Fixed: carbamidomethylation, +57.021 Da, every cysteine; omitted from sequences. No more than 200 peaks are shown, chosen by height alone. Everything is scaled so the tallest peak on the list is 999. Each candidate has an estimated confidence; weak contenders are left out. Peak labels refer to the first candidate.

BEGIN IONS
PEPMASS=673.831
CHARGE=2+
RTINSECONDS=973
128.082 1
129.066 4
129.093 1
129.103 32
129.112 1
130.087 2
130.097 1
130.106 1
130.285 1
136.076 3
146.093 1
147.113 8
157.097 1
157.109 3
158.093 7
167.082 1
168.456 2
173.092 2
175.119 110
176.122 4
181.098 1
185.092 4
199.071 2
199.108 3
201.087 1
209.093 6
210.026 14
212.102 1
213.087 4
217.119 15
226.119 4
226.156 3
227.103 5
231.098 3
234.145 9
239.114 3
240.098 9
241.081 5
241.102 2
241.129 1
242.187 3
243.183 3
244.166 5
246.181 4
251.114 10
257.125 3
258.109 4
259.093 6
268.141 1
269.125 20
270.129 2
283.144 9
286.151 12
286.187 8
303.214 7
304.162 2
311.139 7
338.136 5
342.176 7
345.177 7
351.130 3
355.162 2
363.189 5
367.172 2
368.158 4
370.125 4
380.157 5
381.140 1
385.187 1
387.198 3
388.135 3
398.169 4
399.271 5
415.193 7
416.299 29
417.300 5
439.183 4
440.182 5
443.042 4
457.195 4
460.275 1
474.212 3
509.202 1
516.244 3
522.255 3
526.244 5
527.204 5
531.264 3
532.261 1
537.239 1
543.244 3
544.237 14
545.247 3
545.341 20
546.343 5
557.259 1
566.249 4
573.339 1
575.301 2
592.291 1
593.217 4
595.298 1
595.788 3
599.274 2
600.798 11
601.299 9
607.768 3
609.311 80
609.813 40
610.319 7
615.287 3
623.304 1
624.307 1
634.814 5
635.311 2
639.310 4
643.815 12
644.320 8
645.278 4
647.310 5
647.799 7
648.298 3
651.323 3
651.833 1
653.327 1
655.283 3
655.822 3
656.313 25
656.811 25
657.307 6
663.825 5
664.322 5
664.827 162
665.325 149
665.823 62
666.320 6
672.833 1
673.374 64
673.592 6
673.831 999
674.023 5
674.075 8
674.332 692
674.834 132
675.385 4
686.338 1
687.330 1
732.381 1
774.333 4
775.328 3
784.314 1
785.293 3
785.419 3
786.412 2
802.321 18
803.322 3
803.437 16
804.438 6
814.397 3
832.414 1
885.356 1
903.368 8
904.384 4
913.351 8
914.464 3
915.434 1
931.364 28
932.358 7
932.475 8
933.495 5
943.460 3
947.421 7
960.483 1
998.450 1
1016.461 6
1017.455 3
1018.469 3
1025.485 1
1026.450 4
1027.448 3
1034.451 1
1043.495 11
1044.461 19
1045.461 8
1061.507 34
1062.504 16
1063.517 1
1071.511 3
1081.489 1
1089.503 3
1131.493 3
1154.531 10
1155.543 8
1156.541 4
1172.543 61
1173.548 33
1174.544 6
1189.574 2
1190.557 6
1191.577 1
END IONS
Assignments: 175.119 -> y(1) | 304.162 -> y(2) | 609.311 -> y(9)²⁺ | 259.093 -> b(2) | 388.135 -> b(3) | 785.419 -> b(6) | 914.464 -> b(7) | 1043.495 -> b(8) | 522.255 -> b(8)²⁺ | 1172.543 -> b(9) | 157.109 -> y(1)-H2O | 158.093 -> y(1)-NH3 | 286.151 -> y(2)-H2O | 415.193 -> y(3)-H2O | 544.237 -> y(4)-H2O | 600.798 -> y(9)-NH3²⁺ | 241.081 -> b(2)-H2O | 370.125 -> b(3)-H2O | 639.310 -> b(5)-H2O | 1025.485 -> b(8)-H2O | 1154.531 -> b(9)-H2O | 231.098 -> a(2) | 664.827 -> precursor-H2O²⁺ | 673.831 -> precursor²⁺ | 129.112 -> imm(R) | 176.122 -> y(1)+i | 601.299 -> y(9)-NH3²⁺+i | 609.813 -> y(9)²⁺+i | 610.319 -> y(9)²⁺+2i | 665.325 -> precursor-H2O²⁺+i | 665.823 -> precursor-H2O²⁺+2i | 666.320 -> precursor-H2O²⁺+3i | 674.332 -> precursor²⁺+i | 674.834 -> precursor²⁺+2i | 1155.543 -> b(9)-H2O+i | 1156.541 -> b(9)-H2O+2i | 1173.548 -> b(9)+i | 1174.544 -> b(9)+2i
Matches:
1. EEELRKEEER	0.80
Measured neutral mass: 1345.647 Da
Likely also present: IHM[Oxidation]QEM[Oxidation]ELKR, 2+, precursor 673.83. Ions: 303.214 -> y(2) | 416.299 -> y(3) | 526.244 -> b(4) | 545.341 -> y(4) | 802.321 -> b(6) | 931.364 -> b(7)

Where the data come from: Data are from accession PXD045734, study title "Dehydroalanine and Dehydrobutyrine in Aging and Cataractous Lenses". Material from Homo sapiens was analysed. The sample: material: lens fiber cells; extract: urea-insoluble fraction. Proteins were digested with trypsin. Measured on Q Exactive (HCD).